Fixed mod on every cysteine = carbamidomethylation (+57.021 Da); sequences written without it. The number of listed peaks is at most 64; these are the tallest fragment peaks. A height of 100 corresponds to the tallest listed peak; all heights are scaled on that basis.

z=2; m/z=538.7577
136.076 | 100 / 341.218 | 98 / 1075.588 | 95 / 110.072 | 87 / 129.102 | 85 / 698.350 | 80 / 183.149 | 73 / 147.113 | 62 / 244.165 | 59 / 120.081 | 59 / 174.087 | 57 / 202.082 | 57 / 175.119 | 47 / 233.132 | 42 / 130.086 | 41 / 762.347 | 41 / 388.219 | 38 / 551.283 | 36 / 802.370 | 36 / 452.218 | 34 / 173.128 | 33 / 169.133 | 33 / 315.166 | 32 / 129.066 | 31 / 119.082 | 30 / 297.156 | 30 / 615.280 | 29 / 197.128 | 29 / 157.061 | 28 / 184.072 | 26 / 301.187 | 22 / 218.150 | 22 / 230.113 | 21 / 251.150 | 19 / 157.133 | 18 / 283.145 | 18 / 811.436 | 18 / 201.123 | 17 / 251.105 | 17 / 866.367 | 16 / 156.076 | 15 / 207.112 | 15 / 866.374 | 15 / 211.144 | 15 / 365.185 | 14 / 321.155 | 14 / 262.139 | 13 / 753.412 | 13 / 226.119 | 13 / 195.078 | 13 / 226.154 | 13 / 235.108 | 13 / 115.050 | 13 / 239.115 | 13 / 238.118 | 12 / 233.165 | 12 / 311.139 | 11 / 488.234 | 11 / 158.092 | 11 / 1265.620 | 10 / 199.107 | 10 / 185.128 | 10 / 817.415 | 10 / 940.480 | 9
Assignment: NSIFYSM[Oxidation]AK
Reliability: 50%
Other contenders: NSLFYSM[Oxidation]AK - 50%
Leucine and isoleucine cannot be told apart here.
Peaks accounted for for the leading candidate: 120.081 is Imm-F | 129.102 is y1-H2O | 130.086 is y1-NH3 | 136.076 is Imm-Y | 147.113 is y1 | 174.087 is a2 | 184.072 is b2-H2O | 201.123 is y2-NH3 | 202.082 is b2 | 218.150 is y2 | 297.156 is b3-H2O | 301.187 is y3-CH4SO | 315.166 is b3 | 365.185 is y3 | 388.219 is y4-CH4SO | 452.218 is y4 | 551.283 is y5-CH4SO | 615.280 is y5 | 698.350 is y6-CH4SO | 762.347 is y6 | 811.436 is y7-CH4SO

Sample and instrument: Species listed for the study: Spodoptera frugiperda and Trichoplusia ni. For digestion, trypsin was used. Multiply charged fragments may be listed at their singly charged m/z, since the data were charge-deconvoluted.